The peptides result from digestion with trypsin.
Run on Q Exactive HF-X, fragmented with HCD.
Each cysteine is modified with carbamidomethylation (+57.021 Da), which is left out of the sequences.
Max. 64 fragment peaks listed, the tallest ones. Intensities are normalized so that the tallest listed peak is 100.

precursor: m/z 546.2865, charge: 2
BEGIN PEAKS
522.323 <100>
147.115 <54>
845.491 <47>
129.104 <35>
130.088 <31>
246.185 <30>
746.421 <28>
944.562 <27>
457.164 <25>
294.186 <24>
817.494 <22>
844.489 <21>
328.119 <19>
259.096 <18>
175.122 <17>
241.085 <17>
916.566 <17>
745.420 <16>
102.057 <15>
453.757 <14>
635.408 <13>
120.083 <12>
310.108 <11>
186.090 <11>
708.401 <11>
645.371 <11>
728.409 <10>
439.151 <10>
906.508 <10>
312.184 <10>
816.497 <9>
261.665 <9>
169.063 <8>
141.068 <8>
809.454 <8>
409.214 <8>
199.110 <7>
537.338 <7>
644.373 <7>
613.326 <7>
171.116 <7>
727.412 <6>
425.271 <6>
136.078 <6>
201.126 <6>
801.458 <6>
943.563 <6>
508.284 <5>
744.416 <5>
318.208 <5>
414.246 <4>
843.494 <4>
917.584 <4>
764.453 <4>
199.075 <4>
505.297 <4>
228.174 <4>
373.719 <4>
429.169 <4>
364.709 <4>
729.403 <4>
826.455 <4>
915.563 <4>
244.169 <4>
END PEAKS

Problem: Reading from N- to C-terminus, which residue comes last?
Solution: Arginine (R)

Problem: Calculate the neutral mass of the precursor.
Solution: Neutral mass: 1090.558 Da; formula: (m/z − 1.00728) × 2.

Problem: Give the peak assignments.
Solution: 175.122 is y1; 312.184 is y2; 425.271 is y3; 522.323 is y4; 261.665 is y4^2; 635.408 is y5; 318.208 is y5^2; 764.453 is y6; 199.075 is b2; 328.119 is b3; 457.164 is b4; 505.297 is y4-NH3; 310.108 is b3-H2O; 439.151 is b4-H2O; 429.169 is a4; 102.057 is E immonium

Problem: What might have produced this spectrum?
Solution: (pyro)-QSEELPLHR, probability 0.99

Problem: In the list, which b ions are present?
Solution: b2, b3 and b4.

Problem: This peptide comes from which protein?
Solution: Uncharacterized protein (BTBSAS_160004, A0A2X0QM89, Brochothrix thermosphacta), residues 65 to 73; the same sequence is also encoded elsewhere (other genes: 1).

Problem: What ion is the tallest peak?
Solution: For m/z 522.323, the assignment is y4: the last 4 residues (PLHR), charge 1+.